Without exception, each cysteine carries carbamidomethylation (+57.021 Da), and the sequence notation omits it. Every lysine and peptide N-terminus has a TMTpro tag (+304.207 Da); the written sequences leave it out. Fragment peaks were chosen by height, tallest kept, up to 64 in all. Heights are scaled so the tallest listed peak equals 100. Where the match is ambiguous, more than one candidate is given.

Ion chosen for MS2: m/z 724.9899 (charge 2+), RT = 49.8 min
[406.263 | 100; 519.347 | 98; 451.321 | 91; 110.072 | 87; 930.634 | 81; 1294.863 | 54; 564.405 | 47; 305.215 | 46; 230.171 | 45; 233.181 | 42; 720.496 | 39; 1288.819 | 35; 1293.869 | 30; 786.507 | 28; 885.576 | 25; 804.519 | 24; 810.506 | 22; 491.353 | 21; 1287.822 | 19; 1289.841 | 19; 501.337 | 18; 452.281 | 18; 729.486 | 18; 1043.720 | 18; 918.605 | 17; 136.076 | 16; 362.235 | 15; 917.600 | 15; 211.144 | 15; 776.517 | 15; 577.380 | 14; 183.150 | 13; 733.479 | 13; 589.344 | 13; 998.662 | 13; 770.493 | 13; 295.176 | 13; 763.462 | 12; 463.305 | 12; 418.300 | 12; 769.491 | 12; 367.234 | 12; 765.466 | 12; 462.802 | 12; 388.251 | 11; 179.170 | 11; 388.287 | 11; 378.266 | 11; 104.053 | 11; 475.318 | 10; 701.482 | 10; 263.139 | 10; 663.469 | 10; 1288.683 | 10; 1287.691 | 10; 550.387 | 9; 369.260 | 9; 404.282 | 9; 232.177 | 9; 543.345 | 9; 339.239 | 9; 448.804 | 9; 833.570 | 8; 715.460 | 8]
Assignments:
  183.150 internal LP-CO
  211.144 internal LP
  305.215 intact tag
  367.234 internal PLGV
  378.266 a1
  406.263 b1
  451.321 y1
  491.353 a2
  501.337 b2-H2O
  519.347 b2
  564.405 y2
  663.469 y3
  720.496 y4
  729.486 b4
  786.507 b5
  885.576 b6
  930.634 y6
  998.662 b7
  1043.720 y7
Assignment: TLPLGVLK 99%
Modified residues: only the fixed ones | Elemental formula: C56[13C]14H123N11[15N]4O16 | Precursor mass error: +2.0 ppm | Share of listed intensity explained: 47% | Bonds covered: 6 of 7 | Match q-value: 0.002 | From protein: Lysine-specific histone demethylase 1A (KDM1A, O60341) | Protein positions: 624-631 | Species: Homo sapiens

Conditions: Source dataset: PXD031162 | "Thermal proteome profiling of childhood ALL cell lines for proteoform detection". Source species: Homo sapiens. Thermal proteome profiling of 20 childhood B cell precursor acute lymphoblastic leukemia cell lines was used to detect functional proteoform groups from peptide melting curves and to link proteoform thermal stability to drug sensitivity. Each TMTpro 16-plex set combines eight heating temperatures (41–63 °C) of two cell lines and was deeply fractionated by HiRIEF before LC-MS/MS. Recorded for this sample: material: cells; health: childhood B cell precursor acute lymphoblastic leukemia; extract: soluble protein after heat treatment; fraction: 56. The sample was digested using trypsin. Acquisition: HCD on Q Exactive HF.